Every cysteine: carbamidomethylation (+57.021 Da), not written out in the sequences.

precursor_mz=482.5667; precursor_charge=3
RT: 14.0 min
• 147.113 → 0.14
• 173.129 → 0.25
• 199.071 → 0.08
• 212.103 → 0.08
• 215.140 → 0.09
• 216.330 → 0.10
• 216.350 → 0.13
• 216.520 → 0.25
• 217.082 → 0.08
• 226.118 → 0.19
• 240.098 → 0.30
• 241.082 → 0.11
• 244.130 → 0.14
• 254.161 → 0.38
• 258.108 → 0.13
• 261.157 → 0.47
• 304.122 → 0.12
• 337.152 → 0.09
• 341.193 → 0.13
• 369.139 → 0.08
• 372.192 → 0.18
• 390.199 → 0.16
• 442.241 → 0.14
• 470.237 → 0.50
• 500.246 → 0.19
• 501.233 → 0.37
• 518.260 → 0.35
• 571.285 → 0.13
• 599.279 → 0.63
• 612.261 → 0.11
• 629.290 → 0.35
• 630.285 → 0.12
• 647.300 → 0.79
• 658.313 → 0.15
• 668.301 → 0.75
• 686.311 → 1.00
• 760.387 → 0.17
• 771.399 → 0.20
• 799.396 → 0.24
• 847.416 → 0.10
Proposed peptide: RPSEESLEQENK
Posterior probability: 0.99
Modifications: none; Chemical formula: C58H96N18O25; Calculated mass: 1444.6794 Da; Cleavages seen: 10 of 11; From protein: Secretogranin-1 (CHGB, P23389)
Interpreted peaks:
147.11: y1
199.07: internal SE-H2O
217.08: internal SE
240.10: internal EQ-H2O
244.13: y2-NH3
254.16: b2
258.11: internal EQ
261.16: y2
341.19: b3
372.19: y3-H2O
390.20: y3
442.24: a4
470.24: b4
500.25: y4-H2O
501.23: y4-NH3
518.26: y4
571.29: a5
599.28: b5
629.29: y5-H2O
647.30: y5
658.31: a6
668.30: b6-H2O
686.31: b6
760.39: y6
771.40: a7
799.40: b7
847.42: y7

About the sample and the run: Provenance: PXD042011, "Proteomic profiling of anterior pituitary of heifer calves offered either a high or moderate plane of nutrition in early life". Sample: Bos taurus. For digestion, trypsin was used. Acquisition details: instrument Q Exactive HF, fragmentation HCD.